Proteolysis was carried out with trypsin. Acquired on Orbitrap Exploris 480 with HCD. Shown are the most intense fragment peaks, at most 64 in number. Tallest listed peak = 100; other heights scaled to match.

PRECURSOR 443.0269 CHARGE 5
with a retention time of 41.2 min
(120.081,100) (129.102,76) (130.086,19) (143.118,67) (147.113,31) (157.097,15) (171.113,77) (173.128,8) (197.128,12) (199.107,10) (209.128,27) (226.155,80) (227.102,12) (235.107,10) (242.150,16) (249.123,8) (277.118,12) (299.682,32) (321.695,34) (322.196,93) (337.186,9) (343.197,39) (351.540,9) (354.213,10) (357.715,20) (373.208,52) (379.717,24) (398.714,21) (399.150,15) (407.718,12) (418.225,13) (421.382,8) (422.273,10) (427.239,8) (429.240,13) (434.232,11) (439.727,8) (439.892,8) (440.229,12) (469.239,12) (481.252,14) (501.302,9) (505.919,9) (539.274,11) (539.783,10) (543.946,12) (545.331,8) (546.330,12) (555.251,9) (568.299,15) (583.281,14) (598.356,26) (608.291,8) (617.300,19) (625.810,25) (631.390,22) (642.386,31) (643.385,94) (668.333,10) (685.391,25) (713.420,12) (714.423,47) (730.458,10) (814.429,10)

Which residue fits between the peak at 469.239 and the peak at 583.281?
Spacing 114.042 -> asparagine (N), residue mass 114.043.

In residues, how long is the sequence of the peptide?
19 residues long.

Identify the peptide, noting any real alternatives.
KPQDNLRPEGDFESPKPEK
Certainty: 99%

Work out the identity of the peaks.
immonium F 120.081; y1-H2O+ 129.102; y1-NH3+ 130.086; y1+ 147.113; int PE-CO 199.107; b2-NH3+ 209.128; b2+ 226.155; int PE 227.102; y4-H2O++ 242.150; int FE-CO 249.123; int FE 277.118; y5++ 299.682; b3-NH3+ 337.186; y6++ 343.197; b3+ 354.213; y3+ 373.208; y7-H2O++ 398.714; int PEGD 399.150; y7++ 407.718; b7-NH3++ 418.225; b4+ 469.239; y8++ 481.252; y4+ 501.302; y13+++ 505.919; b9++ 539.783; b10++ 568.299; b5+ 583.281; y5+ 598.356; b11-NH3++ 617.300; b11++ 625.810; y6+ 685.391; y7+ 814.429

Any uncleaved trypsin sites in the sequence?
Zero missed sites.

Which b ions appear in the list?
b2, b3, b4, b5, b9, b10 and b11.

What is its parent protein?
Titin isoform X1 (LOC113495447, A0A7E5VNR1), residues 2683 to 2701.